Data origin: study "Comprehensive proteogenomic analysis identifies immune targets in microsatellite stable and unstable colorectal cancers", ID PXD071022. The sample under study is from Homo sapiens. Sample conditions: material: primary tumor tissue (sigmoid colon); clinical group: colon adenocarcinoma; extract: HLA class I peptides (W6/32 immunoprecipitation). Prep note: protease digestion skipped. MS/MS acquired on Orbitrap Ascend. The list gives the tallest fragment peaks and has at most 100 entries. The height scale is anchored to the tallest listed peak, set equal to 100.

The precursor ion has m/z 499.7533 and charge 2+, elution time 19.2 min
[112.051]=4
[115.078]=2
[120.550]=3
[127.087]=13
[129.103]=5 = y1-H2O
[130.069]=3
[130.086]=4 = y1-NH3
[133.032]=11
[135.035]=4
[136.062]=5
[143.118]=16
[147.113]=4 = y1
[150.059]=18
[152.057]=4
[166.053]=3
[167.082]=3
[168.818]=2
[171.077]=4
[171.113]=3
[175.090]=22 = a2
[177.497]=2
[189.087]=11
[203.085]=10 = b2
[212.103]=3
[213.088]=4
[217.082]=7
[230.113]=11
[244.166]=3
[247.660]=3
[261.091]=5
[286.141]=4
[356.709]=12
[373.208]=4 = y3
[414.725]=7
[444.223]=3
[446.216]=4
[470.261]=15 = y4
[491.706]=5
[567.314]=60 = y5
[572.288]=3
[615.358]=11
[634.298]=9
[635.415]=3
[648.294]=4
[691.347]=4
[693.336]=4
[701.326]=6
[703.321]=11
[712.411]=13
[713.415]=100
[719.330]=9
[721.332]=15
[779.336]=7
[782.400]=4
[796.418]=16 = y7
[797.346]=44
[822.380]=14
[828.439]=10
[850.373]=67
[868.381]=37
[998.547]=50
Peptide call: AMTQPPPEK (99%)
Elemental formula: C43H71N11O14S
Calculated mass: 997.4903 Da
Mass error: +1.8 ppm
Explained intensity: 19%
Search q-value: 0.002
Neutral mass: 997.492 Da
Further peaks fit a co-eluting peptide: MASRTSSEM (2+, m/z 500.22): y1 150.059, b4 446.216, b6 634.298, b7 721.332, y7 797.346, b8 850.373, y8 868.381